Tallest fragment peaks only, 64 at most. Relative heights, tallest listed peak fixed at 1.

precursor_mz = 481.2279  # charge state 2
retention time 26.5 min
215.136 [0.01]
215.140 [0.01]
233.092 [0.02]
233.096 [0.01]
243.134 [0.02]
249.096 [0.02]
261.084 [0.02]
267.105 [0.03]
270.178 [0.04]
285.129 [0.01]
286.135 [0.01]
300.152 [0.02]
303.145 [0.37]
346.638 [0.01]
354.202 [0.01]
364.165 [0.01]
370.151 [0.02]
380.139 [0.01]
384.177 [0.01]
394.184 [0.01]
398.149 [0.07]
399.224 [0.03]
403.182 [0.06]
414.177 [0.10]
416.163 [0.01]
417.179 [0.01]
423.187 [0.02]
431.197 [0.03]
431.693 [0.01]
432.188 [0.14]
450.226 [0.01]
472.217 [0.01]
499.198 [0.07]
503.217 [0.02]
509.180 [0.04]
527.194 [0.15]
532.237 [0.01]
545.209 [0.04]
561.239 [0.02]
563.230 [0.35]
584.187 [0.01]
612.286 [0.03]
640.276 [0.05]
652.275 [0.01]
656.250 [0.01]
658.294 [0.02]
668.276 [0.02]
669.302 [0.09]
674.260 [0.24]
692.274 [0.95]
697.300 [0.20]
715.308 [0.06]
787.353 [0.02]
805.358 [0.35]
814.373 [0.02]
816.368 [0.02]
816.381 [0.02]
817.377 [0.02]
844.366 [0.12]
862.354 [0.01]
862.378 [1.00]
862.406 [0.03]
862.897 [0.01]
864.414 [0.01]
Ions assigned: 215.140 -> internal-IE-CO, 243.134 -> internal-IE, 270.178 -> b3, 303.145 -> y2, 346.638 -> y5(2+), 380.139 -> internal-MEH-H2O, 398.149 -> internal-MEH, 399.224 -> b4, 403.182 -> y6(2+), 414.177 -> y3-H2O, 431.197 -> internal-GIEM, 431.693 -> y7(2+), 432.188 -> y3, 472.217 -> precursor-H2O(2+), 503.217 -> internal-IEME, 527.194 -> internal-EMEH, 563.230 -> y4, 674.260 -> y5-H2O, 692.274 -> y5, 787.353 -> y6-H2O, 805.358 -> y6, 844.366 -> y7-H2O, 862.378 -> y7
First choice: VGIEMEHF
Probability: 99%
Theoretical neutral mass: 960.4375 Da | Matched intensity: 79% | Species: Mus musculus

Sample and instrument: Sample from Mus musculus. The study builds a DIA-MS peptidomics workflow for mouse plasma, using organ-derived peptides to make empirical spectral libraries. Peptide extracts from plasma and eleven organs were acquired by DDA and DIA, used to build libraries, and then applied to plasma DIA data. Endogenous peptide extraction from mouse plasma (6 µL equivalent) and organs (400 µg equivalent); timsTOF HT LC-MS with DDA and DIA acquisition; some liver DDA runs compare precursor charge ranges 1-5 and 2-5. Recorded for this sample: material: plasma; extract: endogenous peptide extract. Sample preparation did not include digestion with a protease. The mass spectrometer was timsTOF HT.